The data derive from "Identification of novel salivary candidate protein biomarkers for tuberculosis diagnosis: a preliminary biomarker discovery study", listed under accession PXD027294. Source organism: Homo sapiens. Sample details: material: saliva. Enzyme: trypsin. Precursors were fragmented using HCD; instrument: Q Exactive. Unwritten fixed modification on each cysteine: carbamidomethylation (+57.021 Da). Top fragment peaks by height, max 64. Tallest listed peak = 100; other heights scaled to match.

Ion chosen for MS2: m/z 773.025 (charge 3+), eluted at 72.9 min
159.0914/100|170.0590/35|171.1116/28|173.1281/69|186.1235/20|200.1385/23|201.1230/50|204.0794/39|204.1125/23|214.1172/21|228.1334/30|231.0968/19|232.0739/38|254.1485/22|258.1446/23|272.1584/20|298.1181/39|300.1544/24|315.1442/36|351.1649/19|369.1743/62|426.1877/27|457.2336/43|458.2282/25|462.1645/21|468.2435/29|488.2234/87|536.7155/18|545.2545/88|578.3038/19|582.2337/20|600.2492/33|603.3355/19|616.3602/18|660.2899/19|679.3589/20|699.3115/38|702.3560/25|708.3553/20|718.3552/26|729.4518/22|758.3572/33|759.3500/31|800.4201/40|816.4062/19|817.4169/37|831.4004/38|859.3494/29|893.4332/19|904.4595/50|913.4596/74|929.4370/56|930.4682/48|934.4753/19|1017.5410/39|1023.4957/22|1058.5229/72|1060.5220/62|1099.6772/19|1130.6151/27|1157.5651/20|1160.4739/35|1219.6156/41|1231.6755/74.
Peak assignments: y3 +GQF at 351.16 | y4 +H at 488.22 | y6 +TI at 702.36 | y7 +E at 831.40 | y8 +V at 930.47 | y10 +GA at 1058.52 | b2 +CA at 232.07 | b6 at 600.25 | b7 +V at 699.31 | b8 +C at 859.35 | b11 +TEA at 1160.47 | b6-H2O at 582.23 | a2 at 204.08 | int(AVG) at 228.13 | int(PGV) at 254.15 | int(EAV) at 300.15 | int(PGVD) at 369.17 | int(CTEA) at 462.16 | int(PGVDV) at 468.24
Top candidate: CAPGVDVCTEAVGAVETIHGQF, 0.99
Molecular formula: C98H153N27O34S2
Monoisotopic mass: 2316.0515 Da
Share of listed intensity explained: 31%
Cleavages seen: 11 of 21
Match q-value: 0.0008
Protein's organism: Homo sapiens
Observed mass: 2316.053 Da
Termini: one end was not made by the enzyme